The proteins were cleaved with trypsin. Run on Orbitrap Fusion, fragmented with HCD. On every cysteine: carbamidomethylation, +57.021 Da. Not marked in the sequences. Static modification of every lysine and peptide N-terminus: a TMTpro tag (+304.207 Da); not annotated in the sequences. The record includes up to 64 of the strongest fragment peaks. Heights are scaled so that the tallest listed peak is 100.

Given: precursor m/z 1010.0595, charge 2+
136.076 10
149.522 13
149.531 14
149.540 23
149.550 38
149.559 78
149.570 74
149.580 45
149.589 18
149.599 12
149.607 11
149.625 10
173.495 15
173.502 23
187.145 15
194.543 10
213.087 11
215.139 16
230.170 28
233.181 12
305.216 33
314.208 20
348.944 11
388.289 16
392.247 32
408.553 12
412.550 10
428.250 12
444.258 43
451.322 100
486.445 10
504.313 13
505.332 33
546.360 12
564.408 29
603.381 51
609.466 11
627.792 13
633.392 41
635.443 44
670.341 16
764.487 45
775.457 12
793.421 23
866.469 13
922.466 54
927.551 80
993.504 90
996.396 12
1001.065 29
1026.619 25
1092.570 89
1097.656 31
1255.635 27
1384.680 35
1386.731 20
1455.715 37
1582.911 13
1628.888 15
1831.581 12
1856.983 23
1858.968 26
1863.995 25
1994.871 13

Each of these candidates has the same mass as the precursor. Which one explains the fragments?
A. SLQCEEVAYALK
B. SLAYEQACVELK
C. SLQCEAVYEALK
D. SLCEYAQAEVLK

(C)

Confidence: 0.99
Peaks accounted for:
451.32: y1
564.41: y2
635.44: y3
764.49: y4
927.55: y5
1026.62: y6
1097.66: y7
1386.73: y9
392.25: b1
505.33: b2
633.39: b3
793.42: b4
922.47: b5
993.50: b6
1092.57: b7
1255.64: b8
1384.68: b9
1455.72: b10
1001.07: parent-H2O++
136.08: Y immonium
305.22: cleaved tag